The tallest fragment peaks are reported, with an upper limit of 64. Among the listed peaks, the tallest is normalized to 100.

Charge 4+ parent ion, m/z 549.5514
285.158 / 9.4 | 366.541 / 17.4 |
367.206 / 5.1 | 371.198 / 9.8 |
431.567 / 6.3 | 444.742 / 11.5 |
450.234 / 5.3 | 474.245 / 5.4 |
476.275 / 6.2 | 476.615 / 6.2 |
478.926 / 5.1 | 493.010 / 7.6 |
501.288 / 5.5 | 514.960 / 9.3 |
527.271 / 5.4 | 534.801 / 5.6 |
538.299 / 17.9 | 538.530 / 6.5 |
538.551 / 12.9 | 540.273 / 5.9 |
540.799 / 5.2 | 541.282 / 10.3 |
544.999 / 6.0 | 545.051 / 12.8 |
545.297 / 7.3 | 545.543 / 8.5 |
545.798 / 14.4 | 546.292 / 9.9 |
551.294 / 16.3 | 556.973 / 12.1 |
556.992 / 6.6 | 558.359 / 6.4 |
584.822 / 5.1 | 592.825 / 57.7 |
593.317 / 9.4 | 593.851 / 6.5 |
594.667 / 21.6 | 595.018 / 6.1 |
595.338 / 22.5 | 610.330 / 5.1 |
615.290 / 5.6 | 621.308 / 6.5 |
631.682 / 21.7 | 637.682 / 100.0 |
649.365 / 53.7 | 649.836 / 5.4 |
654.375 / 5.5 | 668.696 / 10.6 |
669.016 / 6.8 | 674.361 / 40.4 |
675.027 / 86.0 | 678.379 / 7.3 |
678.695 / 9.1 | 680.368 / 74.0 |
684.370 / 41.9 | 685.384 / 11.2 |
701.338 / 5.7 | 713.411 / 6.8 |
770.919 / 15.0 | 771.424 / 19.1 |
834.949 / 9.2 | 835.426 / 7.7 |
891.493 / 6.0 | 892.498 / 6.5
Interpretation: [Carbamidomethyl]-VQELQDKLSPLAQELRDR
Confidence: moderate
Peak labels: 637.682 = y16 3+, 680.368 = y17 3+, 592.825 = y10 2+, 649.365 = y11 2+, 674.361 = b17 3+, 594.667 = y15 3+, 771.424 = y13 2+ 13C, 366.541 = y9 3+, 770.919 = y13 2+, 545.798 = precursor-NH3 4+ 13C2, 545.051 = precursor-H2O 4+, 556.973 = y14 3+, 541.282 = b9-NH3 2+, 285.158 = b2, 834.949 = y14 2+, 545.543 = precursor-NH3 4+ 13C, 545.297 = precursor-NH3 4+, 713.411 = y12 2+, 891.493 = y15 2+

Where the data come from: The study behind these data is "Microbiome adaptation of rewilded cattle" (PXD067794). Source organism: Bos taurus. The study examines the gut microbiome of a herd of rewilded cattle foraging on forest plants, grasses and seaweeds, using metagenomics, metaproteomics and plant DNA sequencing. Faecal samples from one collection period were analysed by metaproteomics to see which forages are digested and how microbial functions look. Digestion was done with trypsin. MS/MS acquired on timsTOF Pro.